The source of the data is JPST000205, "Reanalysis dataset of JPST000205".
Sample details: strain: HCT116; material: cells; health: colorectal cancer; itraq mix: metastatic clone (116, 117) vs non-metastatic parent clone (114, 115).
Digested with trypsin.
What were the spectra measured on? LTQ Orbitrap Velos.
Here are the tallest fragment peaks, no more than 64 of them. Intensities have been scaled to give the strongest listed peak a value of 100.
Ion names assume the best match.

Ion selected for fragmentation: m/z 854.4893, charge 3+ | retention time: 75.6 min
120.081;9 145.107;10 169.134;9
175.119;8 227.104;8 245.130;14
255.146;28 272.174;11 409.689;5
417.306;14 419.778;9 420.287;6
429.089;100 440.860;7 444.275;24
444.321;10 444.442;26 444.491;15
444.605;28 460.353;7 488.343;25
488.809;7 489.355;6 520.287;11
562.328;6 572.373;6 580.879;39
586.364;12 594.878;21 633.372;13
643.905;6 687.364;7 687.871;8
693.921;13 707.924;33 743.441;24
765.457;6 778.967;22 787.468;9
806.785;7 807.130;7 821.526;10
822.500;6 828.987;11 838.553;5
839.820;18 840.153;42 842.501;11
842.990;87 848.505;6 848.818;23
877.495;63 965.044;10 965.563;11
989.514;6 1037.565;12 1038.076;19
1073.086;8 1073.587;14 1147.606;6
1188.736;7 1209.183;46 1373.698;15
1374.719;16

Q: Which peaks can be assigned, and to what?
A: 175.119 is y1, 272.174 is y2, 520.287 is y4, 633.372 is y5, 877.495 is y7, 687.364 is y12++, 1037.565 is y19++, 1073.086 is y20++, 417.306 is b1, 488.343 is b2, 838.553 is b5, 419.778 is b5++, 1188.736 is b9, 594.878 is b9++, 707.924 is b11++, 743.441 is b12++, 778.967 is b13++, 842.990 is b14++, 965.044 is b16++, 255.146 is y2-NH3, 821.526 is b5-NH3, 586.364 is b9-NH3++, 460.353 is a2, 848.818 is prec-NH3+++, 227.104 is int. PE, 245.130 is int. PF, 120.081 is imm(F), 145.107 is whole tag, 687.871 is y12++ isotope, 1073.587 is y20++ isotope

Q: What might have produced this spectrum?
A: [iTRAQ4plex]-K[iTRAQ4plex]APPRPGPVPEAAQPFLFTPR - 0.99

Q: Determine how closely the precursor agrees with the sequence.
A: Theory gives m/z 854.4913; the error is then -2.4 ppm.

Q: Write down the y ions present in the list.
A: y1, y2, y4, y5, y7, y12, y19 and y20.